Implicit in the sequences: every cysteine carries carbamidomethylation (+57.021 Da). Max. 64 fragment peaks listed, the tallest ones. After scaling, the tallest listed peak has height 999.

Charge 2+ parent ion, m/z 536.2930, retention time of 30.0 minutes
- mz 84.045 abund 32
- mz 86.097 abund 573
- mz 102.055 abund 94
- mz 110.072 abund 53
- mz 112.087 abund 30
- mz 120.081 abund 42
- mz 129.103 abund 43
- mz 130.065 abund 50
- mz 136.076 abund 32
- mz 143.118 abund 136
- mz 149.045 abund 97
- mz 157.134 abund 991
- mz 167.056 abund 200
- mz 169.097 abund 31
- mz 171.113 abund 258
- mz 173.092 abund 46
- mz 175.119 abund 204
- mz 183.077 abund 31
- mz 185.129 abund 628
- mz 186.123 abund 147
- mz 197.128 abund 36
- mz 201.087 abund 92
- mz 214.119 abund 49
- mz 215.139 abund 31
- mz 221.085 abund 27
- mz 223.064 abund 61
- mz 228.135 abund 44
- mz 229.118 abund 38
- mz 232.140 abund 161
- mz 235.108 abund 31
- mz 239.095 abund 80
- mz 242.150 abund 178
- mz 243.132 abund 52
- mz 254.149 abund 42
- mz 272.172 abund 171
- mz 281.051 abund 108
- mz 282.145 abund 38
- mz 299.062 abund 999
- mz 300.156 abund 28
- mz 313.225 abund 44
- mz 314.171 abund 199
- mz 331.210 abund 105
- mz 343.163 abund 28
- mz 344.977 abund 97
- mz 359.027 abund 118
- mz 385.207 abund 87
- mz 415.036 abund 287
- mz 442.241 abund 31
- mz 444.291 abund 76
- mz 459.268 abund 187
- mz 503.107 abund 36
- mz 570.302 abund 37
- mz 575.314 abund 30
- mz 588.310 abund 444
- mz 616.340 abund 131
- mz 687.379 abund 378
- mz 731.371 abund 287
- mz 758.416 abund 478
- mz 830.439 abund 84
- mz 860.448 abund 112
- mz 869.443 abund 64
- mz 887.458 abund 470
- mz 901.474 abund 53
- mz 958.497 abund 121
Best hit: ALEAVEQVGR
Assignment confidence: near certain, 99%
Mods: none | Molecular formula: C45H78N14O16 | Calculated monoisotopic mass: 1070.5720 Da | Mass error: -0.5 ppm | Bond coverage: 8 of 9 | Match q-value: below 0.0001
Interpreted peaks: 175.119 y1 | 232.140 y2 | 331.210 y3 | 459.268 y4 | 588.310 y5 | 687.379 y6 | 758.416 y7 | 887.458 y8 | 185.129 b2 | 314.171 b3 | 385.207 b4 | 442.241 y4-NH3 | 570.302 y5-H2O | 869.443 y8-H2O | 157.134 a2 | 143.118 int AV-CO | 171.113 int AV | 173.092 int EA-CO | 183.077 int EA-H2O | 201.087 int EA | 215.139 int LE-CO | 228.135 int QV | 229.118 int VE | 243.132 int LE | 282.145 int EAV-H2O | 300.156 int EAV | 84.045 immonium E-H2O | 86.097 immonium L/I | 102.055 immonium E | 112.087 immonium R-NH3

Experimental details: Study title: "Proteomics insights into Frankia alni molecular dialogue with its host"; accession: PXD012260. The sample was sourced from Frankia alni ACN14a. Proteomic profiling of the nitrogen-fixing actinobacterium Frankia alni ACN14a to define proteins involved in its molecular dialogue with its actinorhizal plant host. Sample details: strain: ACN14a. Digestion protease: trypsin. Instrument: Q Exactive.